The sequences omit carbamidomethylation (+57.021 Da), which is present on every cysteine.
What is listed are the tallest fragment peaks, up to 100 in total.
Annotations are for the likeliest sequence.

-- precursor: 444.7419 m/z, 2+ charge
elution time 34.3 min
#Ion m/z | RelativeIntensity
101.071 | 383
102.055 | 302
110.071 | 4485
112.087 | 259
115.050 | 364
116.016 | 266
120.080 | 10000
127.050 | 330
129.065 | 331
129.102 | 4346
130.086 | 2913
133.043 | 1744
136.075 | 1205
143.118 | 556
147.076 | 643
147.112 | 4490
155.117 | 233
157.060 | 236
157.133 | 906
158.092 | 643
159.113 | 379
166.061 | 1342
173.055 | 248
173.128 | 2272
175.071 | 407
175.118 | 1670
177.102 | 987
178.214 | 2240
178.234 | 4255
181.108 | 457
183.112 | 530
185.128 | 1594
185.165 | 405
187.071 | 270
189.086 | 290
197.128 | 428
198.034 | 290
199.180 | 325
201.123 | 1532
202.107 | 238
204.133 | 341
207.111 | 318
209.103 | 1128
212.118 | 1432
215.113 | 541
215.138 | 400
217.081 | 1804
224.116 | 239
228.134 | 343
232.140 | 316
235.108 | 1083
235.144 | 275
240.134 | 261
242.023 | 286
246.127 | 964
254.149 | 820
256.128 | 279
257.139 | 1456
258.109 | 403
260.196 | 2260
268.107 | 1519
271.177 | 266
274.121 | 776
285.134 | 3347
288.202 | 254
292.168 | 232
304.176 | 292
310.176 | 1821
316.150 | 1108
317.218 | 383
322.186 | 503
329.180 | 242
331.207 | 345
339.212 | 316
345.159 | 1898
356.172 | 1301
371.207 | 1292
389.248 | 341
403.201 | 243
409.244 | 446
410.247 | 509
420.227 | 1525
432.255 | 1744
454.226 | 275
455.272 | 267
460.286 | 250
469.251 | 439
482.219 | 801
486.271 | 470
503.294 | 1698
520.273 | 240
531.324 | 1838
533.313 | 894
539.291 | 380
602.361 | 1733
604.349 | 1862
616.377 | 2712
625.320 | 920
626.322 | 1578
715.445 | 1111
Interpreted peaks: 147.112 [y1 +K], 260.196 [y2 +L], 420.227 [y3 +C], 533.313 [y4 +L], 604.349 [y5 +A], 371.207 [y6++ +H], 285.134 [b2 +FH], 356.172 [b3 +A], 469.251 [b4 +L], 129.102 [y1-H2O], 130.086 [y1-NH3], 403.201 [y3-NH3], 257.139 [a2], 322.186 [internal HAL], 345.159 [internal ALC], 482.219 [internal HALC], 110.071 [H immonium], 120.080 [F immonium], 133.043 [C(cam) immonium]
Candidate: FHALCLK
Assignment confidence: 0.99
Next best: none close
Modifications: only the fixed ones | Formula: C41H65N11O9S | Monoisotopic mass: 887.4687 Da | Share of listed intensity explained: 42% | Bond coverage: 6 of 6 | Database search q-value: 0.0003

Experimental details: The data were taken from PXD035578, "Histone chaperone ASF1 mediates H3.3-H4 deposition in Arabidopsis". Taxonomy: Arabidopsis thaliana. The study asks whether the Arabidopsis histone chaperone ASF1 works with the HIRA (H3.3) or CAF-1 (H3.1) deposition pathway. Immunoprecipitation-mass spectrometry of tagged ASF1A and ASF1B from inflorescences identified interacting proteins, alongside genetic, chromatin and transcriptomic analyses of asf1 mutants. Experimental condition: strain: Col-0; method: IP-MS, 140 min gradient, Orbitrap. Proteolysis was carried out with trypsin. Fragmentation mode: HCD.